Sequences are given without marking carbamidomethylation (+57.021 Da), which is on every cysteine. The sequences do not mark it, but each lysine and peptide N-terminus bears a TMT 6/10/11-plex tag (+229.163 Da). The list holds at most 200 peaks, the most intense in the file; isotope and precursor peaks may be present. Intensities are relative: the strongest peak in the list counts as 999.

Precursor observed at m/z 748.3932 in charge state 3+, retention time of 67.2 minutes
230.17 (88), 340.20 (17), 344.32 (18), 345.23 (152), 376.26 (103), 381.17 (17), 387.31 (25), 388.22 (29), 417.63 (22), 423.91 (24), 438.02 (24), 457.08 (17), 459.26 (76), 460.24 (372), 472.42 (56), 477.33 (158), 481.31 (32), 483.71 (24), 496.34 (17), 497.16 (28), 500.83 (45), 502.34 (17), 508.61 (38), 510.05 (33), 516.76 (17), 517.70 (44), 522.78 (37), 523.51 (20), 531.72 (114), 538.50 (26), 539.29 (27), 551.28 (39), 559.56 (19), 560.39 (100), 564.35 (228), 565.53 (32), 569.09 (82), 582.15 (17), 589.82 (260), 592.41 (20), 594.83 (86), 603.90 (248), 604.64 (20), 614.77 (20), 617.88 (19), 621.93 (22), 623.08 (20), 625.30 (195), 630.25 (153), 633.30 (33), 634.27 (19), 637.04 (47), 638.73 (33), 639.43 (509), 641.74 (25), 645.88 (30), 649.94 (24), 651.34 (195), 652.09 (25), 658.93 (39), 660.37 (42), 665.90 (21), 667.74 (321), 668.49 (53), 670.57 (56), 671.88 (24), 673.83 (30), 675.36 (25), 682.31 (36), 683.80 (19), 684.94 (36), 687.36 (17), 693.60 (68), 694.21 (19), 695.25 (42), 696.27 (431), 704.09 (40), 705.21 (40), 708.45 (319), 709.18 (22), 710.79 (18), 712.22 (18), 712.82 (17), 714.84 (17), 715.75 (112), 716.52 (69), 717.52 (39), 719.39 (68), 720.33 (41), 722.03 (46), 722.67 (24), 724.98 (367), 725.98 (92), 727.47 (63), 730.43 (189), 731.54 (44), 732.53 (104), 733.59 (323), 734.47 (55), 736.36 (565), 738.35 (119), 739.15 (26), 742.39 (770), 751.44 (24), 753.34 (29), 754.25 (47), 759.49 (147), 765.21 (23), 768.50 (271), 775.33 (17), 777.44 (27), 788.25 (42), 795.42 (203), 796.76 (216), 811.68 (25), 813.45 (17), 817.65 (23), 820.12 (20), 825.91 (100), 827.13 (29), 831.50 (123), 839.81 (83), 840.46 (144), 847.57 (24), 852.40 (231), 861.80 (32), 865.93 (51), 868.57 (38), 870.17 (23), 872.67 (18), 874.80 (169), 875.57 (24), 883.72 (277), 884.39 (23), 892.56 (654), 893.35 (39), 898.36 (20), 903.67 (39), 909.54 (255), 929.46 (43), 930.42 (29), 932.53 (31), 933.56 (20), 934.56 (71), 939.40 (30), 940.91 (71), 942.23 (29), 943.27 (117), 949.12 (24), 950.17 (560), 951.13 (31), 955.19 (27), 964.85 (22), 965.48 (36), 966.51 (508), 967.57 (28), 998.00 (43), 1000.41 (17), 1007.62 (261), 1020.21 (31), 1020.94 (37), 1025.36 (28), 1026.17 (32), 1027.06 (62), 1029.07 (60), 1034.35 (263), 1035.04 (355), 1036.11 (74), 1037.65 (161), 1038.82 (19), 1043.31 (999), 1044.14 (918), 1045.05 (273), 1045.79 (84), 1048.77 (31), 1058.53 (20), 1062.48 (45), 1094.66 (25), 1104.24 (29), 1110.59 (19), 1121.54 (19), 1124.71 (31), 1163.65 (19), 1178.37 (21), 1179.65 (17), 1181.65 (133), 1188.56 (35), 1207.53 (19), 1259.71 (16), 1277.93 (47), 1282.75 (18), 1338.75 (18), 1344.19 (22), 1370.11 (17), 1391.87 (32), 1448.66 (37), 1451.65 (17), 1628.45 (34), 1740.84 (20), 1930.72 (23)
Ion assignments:
742.39  precursor-H2O^3
892.56  y16^2
950.17  y17^2
639.43  b9^2
966.51  y9
696.27  b11^2
460.24  b2
724.98  b12^2
667.74  b10^2
708.45  y5
883.72  y16-H2O^2 or b16^2
768.50  b13^2
909.54  y8
603.90  b8^2
852.40  y7
564.35  y3
796.76  b14^2
795.42  y6
651.34  y4
1037.65  y10
477.33  y2
630.25  b9-H2O^2
345.23  b1
759.49  b13-H2O^2
840.46  b15^2
1181.65  y12
831.50  b15-H2O^2
531.72  b6^2
376.26  y1
560.39  b7^2
934.56  b17^2
1448.66  b12
1391.87  b11
565.53  y3 13C
1124.71  y11
967.57  y9 13C
777.44  y6-H2O
1038.82  y10 13C
Call: DDKGSTGSAGGGSGSSTK
Estimated confidence: 0.99
PTMs: only the fixed ones; Elemental formula: C82[13C]12H158N23[15N]3O36; Precursor error: -3.0 ppm; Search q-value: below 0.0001

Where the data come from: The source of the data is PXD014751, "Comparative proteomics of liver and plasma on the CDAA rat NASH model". This sample is of Rattus norvegicus origin. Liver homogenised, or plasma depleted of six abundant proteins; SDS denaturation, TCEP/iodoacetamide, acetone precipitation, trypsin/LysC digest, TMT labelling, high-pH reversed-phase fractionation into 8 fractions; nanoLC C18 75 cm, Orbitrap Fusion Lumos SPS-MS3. Recorded for this sample: strain: Han Wistar (RjHan:WI); time: 12 weeks on diet; diet: CDAA and CSAA animals mixed in one TMT plex. The peptides come from proteins digested with trypsin. Acquisition details: instrument Orbitrap Fusion Lumos, fragmentation CID. Low-resolution MS/MS; allow 0.5 m/z on fragment masses.